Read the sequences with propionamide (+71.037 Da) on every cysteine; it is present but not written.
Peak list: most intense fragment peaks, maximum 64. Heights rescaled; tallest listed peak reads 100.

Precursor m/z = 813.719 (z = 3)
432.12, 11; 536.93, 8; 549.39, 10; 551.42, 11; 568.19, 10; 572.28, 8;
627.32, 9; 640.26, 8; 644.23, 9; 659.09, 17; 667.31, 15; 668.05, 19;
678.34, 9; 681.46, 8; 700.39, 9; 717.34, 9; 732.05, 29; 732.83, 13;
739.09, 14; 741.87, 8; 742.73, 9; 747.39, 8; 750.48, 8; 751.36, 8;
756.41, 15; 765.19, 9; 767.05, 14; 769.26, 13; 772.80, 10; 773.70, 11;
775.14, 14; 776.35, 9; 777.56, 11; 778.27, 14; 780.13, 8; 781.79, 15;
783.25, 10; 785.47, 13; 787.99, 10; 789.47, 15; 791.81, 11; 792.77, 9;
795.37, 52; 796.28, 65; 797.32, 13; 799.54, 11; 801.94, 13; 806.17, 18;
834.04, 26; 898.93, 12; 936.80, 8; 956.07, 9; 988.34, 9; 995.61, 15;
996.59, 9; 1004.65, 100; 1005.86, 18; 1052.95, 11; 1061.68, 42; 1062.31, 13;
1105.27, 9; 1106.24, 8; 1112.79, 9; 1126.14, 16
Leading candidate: TSENPDEGFKPSSGTVQELNFR [near certain, 99%]
Modified residues: none
Theoretical neutral mass: 2438.1350 Da
Share of listed intensity explained: 30%
Cleavage: one end was not made by the enzyme
What each peak is: b4 (432.12), y4 (549.39), b6 (644.23), y12++ (668.05), y5 (678.34), b14++ (717.34), y13++ (732.05), y15++ (834.04), y17++ (956.07), y18++ (1004.65), y19++ (1061.68), y20++ (1126.14)

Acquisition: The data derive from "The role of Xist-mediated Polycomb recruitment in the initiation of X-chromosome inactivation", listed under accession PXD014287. The sample under study is from Mus musculus. Recorded for this sample: strain: male embryonic stem cells, Xist-TetOP; material: differentiating embryonic stem cells; treatment: doxycycline (Xist induction); dose: 1.5 µg/ml; time: day 3 of differentiation; medium: LIF withdrawal differentiation medium (DMEM, 10% FBS); extract: Xist ChIRP pull-down, SDS-PAGE separated. Enzyme used for proteolysis: trypsin. Instrument | LTQ Orbitrap Velos. Fragment tolerance: 0.5 m/z.